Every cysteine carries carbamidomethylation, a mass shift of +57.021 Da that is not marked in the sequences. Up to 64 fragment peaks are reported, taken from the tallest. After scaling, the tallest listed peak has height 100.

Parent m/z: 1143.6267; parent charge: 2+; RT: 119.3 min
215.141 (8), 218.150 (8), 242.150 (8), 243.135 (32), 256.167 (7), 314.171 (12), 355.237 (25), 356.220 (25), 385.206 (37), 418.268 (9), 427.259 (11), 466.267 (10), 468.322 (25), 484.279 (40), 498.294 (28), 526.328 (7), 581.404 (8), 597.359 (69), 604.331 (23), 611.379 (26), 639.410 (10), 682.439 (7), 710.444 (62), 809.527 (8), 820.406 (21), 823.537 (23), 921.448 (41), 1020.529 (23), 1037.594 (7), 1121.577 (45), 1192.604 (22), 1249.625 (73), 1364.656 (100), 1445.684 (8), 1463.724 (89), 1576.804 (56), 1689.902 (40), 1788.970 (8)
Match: IELAAVLLVDGATVTTDADSLAK
Certainty: 0.99
Not ruled out: n/a
Modifications: none; Chemical formula: C100H172N24O36; Monoisotopic mass: 2285.2366 Da; Error: +1.0 ppm; Share of listed intensity explained: 86%; Source protein: 50S ribosomal protein L21 (rplU, A0ACD4BAA8); Measured neutral mass: 2285.239 Da; Residues whose order the peaks leave open: I1-E2, T16-D17, A18-D19, S20-L21, A22-K23
Fragment ions:
215.141 8 a2
218.150 8 y2
242.150 8 int(AAV)
243.135 32 b2
256.167 7 int(LAA)
314.171 12 int(ELA)
355.237 25 int(LAAV)
356.220 25 b3
385.206 37 int(ELAA)
418.268 9 y4
427.259 11 b4
466.267 10 unassigned
468.322 25 unassigned
484.279 40 unassigned
498.294 28 b5
526.328 7 unassigned
581.404 8 unassigned
597.359 69 b6
604.331 23 y6
611.379 26 unassigned
639.410 10 unassigned
682.439 7 unassigned
710.444 62 b7
809.527 8 unassigned
820.406 21 y8
823.537 23 b8
921.448 41 y9
1020.529 23 y10
1037.594 7 unassigned
1121.577 45 y11
1192.604 22 y12
1249.625 73 y13
1364.656 100 y14
1445.684 8 y15-18
1463.724 89 y15
1576.804 56 y16
1689.902 40 y17
1788.970 8 y18

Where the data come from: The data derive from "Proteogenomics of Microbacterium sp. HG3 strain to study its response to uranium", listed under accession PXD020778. The sample derives from Microbacterium sp. Experimental condition: strain: HG3. Protease used: trypsin. Acquired on Q Exactive HF.